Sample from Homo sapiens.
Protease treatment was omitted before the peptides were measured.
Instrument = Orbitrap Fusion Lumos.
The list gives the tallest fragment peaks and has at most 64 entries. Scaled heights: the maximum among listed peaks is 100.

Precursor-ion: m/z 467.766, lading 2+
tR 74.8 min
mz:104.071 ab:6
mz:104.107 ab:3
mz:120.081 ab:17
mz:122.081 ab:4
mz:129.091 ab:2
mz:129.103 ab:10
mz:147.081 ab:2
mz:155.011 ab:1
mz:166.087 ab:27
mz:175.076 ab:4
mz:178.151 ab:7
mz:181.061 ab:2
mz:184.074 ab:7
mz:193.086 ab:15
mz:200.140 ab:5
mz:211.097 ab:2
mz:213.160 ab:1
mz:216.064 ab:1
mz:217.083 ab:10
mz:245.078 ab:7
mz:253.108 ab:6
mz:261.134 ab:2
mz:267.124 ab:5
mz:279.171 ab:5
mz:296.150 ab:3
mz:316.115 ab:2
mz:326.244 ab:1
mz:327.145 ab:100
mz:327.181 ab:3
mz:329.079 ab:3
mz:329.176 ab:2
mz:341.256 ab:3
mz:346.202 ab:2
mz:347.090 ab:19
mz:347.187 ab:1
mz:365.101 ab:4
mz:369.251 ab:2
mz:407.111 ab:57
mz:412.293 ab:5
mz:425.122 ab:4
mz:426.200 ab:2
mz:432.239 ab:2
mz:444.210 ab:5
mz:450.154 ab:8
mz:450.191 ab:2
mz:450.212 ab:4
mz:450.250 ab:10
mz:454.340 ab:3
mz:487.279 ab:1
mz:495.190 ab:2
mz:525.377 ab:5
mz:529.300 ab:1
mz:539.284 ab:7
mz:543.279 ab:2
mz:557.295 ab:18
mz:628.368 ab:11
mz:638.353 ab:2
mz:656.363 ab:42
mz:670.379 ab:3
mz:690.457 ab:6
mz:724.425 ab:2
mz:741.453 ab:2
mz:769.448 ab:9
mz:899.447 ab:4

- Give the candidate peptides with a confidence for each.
  DEAKLVIF (99%)

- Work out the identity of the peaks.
  120.08: imm F
166.09: y1
217.08: a2
245.08: b2
279.17: y2
316.12: b3
326.24: LVI internal
341.26: KLV internal
412.29: AKLV internal
426.20: b4-H2O
444.21: b4
454.34: KLVI internal
529.30: a5
539.28: b5-H2O
557.30: b5
628.37: a6
638.35: b6-H2O
656.36: b6
690.46: y6
741.45: a7
769.45: b7